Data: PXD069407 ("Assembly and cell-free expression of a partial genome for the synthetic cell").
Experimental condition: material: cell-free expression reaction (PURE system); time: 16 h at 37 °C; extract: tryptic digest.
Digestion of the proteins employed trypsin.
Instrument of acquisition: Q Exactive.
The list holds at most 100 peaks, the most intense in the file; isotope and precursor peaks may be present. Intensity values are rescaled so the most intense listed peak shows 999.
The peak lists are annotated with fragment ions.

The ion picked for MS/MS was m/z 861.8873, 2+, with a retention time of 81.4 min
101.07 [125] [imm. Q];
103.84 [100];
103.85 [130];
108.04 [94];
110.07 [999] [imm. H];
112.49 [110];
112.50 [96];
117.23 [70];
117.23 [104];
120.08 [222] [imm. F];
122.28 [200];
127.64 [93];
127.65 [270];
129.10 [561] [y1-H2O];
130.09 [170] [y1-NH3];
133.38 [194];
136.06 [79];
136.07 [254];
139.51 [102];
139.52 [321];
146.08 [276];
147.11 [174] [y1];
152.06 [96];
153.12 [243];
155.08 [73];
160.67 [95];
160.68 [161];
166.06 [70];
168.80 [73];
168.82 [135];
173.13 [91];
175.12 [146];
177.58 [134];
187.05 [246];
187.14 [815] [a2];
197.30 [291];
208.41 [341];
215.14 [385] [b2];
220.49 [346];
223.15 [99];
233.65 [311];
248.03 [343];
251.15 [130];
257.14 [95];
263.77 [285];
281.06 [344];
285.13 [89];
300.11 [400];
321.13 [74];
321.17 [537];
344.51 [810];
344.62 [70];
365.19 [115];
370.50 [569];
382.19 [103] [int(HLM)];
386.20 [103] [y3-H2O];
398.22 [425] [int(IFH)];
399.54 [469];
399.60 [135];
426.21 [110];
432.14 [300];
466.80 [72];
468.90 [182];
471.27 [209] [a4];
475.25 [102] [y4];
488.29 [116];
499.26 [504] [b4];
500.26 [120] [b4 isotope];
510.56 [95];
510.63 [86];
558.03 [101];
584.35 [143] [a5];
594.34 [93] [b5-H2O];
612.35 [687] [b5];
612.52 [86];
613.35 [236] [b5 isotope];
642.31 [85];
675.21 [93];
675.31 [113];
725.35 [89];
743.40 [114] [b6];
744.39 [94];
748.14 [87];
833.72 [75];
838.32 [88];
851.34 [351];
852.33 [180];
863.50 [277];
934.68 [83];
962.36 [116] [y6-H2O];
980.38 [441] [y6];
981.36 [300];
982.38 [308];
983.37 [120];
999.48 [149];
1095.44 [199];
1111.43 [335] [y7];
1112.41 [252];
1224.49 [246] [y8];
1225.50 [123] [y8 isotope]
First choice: TIFHLMPC[Glutathione]AEQK
Confidence: highly likely, 90%
Chemical formula: C73H115N19O23S3; Theoretical neutral mass: 1721.7575 Da; Error: +1.5 ppm; Backbone bonds with an ion: 6 of 11; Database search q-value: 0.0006; Source protein: CDP-diacylglycerol--serine O-phosphatidyltransferase PssA (pssA, P23830); Location: 255-266; Observed mass: 1721.760 Da; Order taken from the database: T1-I2, F3-H4, P7-C8, A9-Q11